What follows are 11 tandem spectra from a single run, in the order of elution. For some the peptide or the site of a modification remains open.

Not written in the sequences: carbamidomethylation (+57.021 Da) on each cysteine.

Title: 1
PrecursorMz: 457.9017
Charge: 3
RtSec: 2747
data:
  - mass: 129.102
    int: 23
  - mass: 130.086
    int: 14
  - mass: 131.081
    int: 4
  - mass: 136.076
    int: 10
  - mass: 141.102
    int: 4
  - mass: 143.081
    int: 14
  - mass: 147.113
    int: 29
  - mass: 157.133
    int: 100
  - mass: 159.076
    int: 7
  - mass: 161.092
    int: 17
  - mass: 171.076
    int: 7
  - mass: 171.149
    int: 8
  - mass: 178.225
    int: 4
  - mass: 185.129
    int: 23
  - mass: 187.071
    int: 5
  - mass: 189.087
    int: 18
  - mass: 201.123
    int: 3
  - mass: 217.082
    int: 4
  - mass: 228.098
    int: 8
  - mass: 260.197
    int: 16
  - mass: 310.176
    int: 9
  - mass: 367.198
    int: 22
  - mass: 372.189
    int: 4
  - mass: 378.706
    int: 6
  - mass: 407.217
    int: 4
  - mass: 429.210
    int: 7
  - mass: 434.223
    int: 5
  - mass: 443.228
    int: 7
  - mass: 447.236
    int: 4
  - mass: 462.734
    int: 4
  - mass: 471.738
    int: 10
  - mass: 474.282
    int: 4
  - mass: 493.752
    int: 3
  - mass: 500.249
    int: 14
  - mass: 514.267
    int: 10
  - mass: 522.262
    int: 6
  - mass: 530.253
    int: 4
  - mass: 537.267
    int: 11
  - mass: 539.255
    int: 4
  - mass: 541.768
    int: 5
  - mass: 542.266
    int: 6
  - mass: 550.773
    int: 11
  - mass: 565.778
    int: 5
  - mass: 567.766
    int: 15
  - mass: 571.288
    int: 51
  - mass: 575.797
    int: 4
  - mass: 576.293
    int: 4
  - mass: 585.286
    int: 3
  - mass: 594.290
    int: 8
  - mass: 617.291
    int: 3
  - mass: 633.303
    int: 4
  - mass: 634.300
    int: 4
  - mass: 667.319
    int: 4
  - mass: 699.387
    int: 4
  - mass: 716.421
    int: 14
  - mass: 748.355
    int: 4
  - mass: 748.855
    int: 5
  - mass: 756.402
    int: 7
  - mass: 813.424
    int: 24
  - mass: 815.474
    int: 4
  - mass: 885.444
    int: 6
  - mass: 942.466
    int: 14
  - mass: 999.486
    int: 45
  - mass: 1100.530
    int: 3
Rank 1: ALSTGEK(+114.04)GFGYK
Confidence: very high, 99%
Mods: a diglycine remnant of ubiquitin on K7
Neutral mass: 1370.683 Da
Ion assignments:
| m/z | ion |
|---|---|
| 157.133 | a2 |
| 571.288 | y5 |
| 999.486 | y8 |
| 147.113 | y1 |
| 813.424 | y6 |
| 185.129 | b2 |
| 129.102 | y1-H2O |
| 367.198 | y3 |
| 189.087 | int(ST) |
| 161.092 | int(ST-CO) |
| 942.466 | y7 |
| 500.249 | y8^2 |
| 130.086 | y1-NH3 |
| 550.773 | y9^2 |
| 514.267 | y4 |
| 136.076 | imm Y |
| 471.738 | y7^2 |
| 310.176 | y2 |
| 594.290 | y10^2 |
| 429.210 | int(GEK(+114.04)) |
| 171.076 | int(ST-H2O) |
| 159.076 | int(TG) |
| 542.266 | y9-H2O^2+i |
| 187.071 | int(GE) |
| 541.768 | y9-H2O^2 |
| 434.223 | y11^3 |
| 372.189 | int(EK(+114.04)) |
| 530.253 | int(TGEK(+114.04)) |
| 447.236 | int(K(+114.04)GF) |
| 407.217 | y6^2 |
| 131.081 | int(TG-CO) |
| 462.734 | y7-H2O^2 |
| 201.123 | int(LS) |
| 1100.530 | y9 |
| 585.286 | y10-H2O^2 |

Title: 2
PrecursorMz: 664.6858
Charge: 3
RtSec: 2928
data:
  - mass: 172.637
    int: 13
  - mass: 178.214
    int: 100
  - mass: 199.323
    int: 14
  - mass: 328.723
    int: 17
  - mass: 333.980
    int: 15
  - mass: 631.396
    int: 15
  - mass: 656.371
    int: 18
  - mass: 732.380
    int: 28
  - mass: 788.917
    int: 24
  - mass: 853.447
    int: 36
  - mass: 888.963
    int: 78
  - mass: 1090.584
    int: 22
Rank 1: SKAELMEISEDKTK(+114.04)IR
Confidence: moderate, 75%
Alternatives: SKAELMEISEDK(+114.04)TKIR [very low, 15%]
The peaks do not settle the modification site.
Neutral mass: 1991.036 Da
Ion assignments, assuming the first:
| m/z | ion |
|---|---|
| 888.963 | y14^2 |
| 853.447 | y13^2 |
| 732.380 | y11^2 |
| 788.917 | y12^2 |
| 1090.584 | y8 |
| 631.396 | y4 |

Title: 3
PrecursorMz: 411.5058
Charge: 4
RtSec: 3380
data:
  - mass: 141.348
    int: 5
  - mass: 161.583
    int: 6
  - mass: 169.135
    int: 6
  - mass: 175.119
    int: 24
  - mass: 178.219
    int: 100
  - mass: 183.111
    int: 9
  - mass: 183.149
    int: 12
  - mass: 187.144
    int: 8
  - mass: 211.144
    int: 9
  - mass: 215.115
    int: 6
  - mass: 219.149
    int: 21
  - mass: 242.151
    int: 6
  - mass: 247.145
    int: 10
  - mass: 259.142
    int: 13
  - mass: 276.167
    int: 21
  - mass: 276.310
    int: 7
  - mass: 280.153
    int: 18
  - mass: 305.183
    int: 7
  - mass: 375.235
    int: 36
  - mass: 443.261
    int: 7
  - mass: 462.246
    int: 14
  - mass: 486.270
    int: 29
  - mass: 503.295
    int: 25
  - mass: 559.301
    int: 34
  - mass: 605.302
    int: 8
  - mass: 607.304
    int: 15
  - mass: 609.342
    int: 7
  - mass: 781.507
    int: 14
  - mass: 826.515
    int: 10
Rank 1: VFTKVK(+114.04)PLLQVTR
Confidence: low, 55%
Alternatives: VFTK(+114.04)VKPLLQVTR [low, 45%]
The peaks do not settle the modification site.
Neutral mass: 1641.994 Da
Ion assignments, assuming the first:
| m/z | ion |
|---|---|
| 375.235 | y3 |
| 486.270 | y4-NH3 |
| 503.295 | y4 |
| 175.119 | y1 |
| 219.149 | a2 |
| 276.167 | y2 |
| 259.142 | y2-NH3 |
| 826.515 | y7 |
| 247.145 | b2 |

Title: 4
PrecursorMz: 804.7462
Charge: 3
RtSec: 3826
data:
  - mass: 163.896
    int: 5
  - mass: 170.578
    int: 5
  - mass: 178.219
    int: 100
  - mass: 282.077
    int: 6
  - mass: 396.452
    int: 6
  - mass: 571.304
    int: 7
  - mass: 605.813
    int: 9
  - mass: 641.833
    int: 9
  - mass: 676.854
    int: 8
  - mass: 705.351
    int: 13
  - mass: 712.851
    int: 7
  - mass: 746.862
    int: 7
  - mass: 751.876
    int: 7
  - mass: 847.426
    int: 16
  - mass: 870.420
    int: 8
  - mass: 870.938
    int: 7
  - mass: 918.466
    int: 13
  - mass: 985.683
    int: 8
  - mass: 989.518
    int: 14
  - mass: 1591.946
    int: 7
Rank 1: DK(+114.04)LAQQQAAAAAAAAAAASQQGSAK
Confidence: high, 90%
Mods: a diglycine remnant of ubiquitin on K2
Neutral mass: 2411.217 Da
Ion assignments:
| m/z | ion |
|---|---|
| 847.426 | y9 |
| 989.518 | y11 |
| 705.351 | y7 |
| 918.466 | y10 |
| 605.813 | b11^2 |
| 676.854 | b13^2 |

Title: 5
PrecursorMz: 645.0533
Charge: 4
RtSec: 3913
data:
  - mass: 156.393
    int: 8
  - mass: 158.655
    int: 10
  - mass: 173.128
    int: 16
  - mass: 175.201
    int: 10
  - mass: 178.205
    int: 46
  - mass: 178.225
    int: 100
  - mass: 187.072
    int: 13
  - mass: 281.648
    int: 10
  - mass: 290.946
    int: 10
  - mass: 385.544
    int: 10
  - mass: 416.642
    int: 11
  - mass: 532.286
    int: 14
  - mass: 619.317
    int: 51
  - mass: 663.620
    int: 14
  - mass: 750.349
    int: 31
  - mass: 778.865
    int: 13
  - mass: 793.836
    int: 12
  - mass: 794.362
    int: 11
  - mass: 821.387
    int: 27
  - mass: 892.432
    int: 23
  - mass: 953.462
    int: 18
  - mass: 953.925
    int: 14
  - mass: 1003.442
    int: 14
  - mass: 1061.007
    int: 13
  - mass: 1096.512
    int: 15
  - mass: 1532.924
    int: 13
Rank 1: VTGEADVEFATHEEAVAAMSK(+114.04)DR
Confidence: high, 90%
Mods: a diglycine remnant of ubiquitin on K21
Neutral mass: 2576.184 Da
Ion assignments:
| m/z | ion |
|---|---|
| 619.317 | y4 |
| 750.349 | y5 |
| 821.387 | y6 |
| 892.432 | y7 |
| 173.128 | a2 |
| 532.286 | y3 |
| 793.836 | b15^2 |

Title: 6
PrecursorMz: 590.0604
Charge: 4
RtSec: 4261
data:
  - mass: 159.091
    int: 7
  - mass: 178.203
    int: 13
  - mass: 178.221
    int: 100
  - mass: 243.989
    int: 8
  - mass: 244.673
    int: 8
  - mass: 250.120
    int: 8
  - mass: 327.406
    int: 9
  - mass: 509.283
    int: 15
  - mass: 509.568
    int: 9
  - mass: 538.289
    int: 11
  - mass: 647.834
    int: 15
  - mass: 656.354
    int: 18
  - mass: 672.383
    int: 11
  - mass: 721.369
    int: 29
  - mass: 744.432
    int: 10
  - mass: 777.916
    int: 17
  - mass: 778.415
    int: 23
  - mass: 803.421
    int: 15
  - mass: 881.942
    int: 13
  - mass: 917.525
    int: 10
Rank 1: RPPSAFFLFCSEYRPK(+114.04)IK
Confidence: moderate, 75%
Alternatives: RPPSAFFLFCSEYRPKIK(+114.04) [very low, 15%]
The peaks do not settle the modification site.
Neutral mass: 2356.212 Da
Ion assignments, assuming the first:
| m/z | ion |
|---|---|
| 721.369 | y10^2 |
| 778.415 | y11^2+i |
| 656.354 | b6 |
| 777.916 | y11^2 |
| 803.421 | b7 |
| 647.834 | y9^2 |
| 509.283 | b5 |

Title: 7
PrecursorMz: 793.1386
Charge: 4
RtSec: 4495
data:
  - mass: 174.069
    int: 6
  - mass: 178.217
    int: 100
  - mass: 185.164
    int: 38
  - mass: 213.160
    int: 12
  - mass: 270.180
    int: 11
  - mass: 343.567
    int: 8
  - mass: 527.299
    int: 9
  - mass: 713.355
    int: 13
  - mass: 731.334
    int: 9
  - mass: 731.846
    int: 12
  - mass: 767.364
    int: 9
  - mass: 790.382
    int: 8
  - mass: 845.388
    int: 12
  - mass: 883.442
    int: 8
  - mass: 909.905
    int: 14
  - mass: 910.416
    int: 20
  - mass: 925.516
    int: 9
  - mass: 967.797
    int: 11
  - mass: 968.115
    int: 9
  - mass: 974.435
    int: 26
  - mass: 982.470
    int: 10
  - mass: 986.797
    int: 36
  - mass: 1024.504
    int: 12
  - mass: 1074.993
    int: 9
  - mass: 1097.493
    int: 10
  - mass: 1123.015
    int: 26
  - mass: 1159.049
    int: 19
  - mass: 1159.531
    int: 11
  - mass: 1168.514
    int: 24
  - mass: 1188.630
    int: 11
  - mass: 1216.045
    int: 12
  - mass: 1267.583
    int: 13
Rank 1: VLGGLGK(+114.04)DAPSLEEVEGHVADGSATEMGTTK
Confidence: high, 90%
Mods: a diglycine remnant of ubiquitin on K7
Neutral mass: 3168.525 Da
Ion assignments:
| m/z | ion |
|---|---|
| 185.164 | a2 |
| 1123.015 | y22^2 |
| 974.435 | y19^2 |
| 1168.514 | y12 |
| 909.905 | y18^2 |
| 1267.583 | y13 |
| 213.160 | b2 |
| 1216.045 | y24^2 |
| 845.388 | y17^2 |
| 270.180 | b3 |
| 982.470 | y10 |
| 1097.493 | y11 |
| 925.516 | b9 |
| 731.334 | y15^2 |
| 767.364 | y7 |
| 883.442 | b17^2 |

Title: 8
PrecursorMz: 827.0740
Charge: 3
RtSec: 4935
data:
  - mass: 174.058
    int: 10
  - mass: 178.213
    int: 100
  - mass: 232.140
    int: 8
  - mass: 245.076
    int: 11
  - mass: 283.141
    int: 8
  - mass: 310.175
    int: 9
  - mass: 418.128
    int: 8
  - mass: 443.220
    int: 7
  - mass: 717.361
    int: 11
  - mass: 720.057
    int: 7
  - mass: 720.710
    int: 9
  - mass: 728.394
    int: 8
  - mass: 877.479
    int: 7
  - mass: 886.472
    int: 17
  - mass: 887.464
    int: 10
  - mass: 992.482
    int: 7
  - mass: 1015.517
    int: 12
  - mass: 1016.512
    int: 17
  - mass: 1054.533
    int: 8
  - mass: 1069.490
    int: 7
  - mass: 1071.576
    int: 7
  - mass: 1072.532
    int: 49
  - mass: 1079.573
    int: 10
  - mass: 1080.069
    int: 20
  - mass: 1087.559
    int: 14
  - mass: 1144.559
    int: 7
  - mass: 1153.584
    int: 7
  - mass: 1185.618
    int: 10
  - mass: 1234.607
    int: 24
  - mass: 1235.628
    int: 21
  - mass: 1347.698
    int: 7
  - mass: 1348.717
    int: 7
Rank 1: (+42.01)-MEDYTKIEK(+114.04)IGEGTYGVVYK
Confidence: low, 50%
Alternatives: (+42.01)-MEDYTK(+114.04)IEKIGEGTYGVVYK [low, 40%]
The peaks do not settle the modification site.
Neutral mass: 2478.200 Da
Ion assignments, assuming the first:
| m/z | ion |
|---|---|
| 1072.532 | y10 |
| 1080.069 | y18-H2O^2 |
| 886.472 | y8 |
| 1015.517 | y9 |
| 1185.618 | y11 |
| 174.058 | b1 |
| 310.175 | y2 |
| 1054.533 | y10-H2O |
| 728.394 | y6 |
| 418.128 | b3 |
| 1153.584 | y19^2 |

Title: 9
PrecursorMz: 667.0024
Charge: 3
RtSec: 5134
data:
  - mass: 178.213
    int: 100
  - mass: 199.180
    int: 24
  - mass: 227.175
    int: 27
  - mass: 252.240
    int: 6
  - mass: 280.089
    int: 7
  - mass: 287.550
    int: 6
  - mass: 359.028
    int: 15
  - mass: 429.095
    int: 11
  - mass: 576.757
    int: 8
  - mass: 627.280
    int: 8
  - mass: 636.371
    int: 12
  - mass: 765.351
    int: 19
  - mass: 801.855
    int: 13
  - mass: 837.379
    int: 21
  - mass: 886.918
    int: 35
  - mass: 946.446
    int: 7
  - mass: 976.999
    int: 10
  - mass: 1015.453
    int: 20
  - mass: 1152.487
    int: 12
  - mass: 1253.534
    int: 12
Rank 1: LLVATTFTHSYPFCWR
Confidence: high, 90%
Mods: only the fixed ones
Neutral mass: 1997.985 Da
Ion assignments:
| m/z | ion |
|---|---|
| 886.918 | y14^2 |
| 227.175 | b2 |
| 199.180 | a2 |
| 837.379 | y13^2 |
| 1015.453 | y7 |
| 765.351 | y5 |
| 801.855 | y12^2 |
| 1152.487 | y8 |
| 1253.534 | y9 |
| 627.280 | y9^2 |
| 576.757 | y8^2 |

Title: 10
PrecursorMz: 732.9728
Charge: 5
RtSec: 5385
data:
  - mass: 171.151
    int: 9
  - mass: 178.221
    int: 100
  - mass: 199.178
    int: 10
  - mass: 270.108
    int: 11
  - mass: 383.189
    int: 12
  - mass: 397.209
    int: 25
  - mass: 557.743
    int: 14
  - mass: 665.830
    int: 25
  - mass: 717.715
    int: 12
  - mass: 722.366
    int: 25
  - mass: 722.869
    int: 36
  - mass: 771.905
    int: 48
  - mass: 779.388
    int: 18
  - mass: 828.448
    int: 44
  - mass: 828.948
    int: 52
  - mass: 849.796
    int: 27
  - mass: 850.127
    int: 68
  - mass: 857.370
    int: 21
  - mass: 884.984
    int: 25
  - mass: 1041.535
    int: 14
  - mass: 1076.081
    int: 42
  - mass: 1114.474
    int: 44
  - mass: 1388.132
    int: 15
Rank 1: ITFHGEGDQEPGLEPGDIIIVLDQK(+114.04)DHAVFTR
Confidence: high, 90%
Mods: a diglycine remnant of ubiquitin on K25
Neutral mass: 3659.828 Da
Ion assignments:
| m/z | ion |
|---|---|
| 850.127 | y22^3+i |
| 828.948 | y13^2+i |
| 771.905 | y12^2 |
| 828.448 | y13^2 |
| 1114.474 | b10 |
| 1076.081 | y18^2 |
| 722.869 | y11^2+i |
| 849.796 | y22^3 |
| 665.830 | y10^2 |
| 722.366 | y11^2 |
| 397.209 | int(EPGL) |
| 884.984 | y14^2 |
| 857.370 | b8 |
| 557.743 | b10^2 |
| 717.715 | y18^3 |
| 383.189 | int(PGDI) |
| 270.108 | int(PGD) |

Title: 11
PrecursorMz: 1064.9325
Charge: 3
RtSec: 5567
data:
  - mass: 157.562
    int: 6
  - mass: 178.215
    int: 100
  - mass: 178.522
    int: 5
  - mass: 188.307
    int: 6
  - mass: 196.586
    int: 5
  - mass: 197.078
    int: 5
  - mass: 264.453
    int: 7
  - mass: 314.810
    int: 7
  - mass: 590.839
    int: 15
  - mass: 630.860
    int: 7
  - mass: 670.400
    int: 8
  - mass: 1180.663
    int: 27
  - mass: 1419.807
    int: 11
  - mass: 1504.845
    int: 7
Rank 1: VGK(+114.04)AVTPPMPLLTPATPGGLPPAAAVAAAAATAK
Confidence: low, 60%
Neutral mass: 3191.776 Da
Ion assignments:
| m/z | ion |
|---|---|
| 1180.663 | y14 |
| 590.839 | y14^2 |
| 1419.807 | b13 |
| 670.400 | b6 |
| 1504.845 | y18 |

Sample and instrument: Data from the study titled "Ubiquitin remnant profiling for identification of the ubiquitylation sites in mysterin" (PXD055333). Species sampled: Homo sapiens. Sample details: strain: HEK293T; material: cells; genotype: mysterin ATPase mutant (K2426A/K2775A) overexpression; extract: K-ε-GG ubiquitin remnant peptide enrichment. Proteins were digested with trypsin. Instrument and fragmentation method: Orbitrap Fusion Lumos, HCD.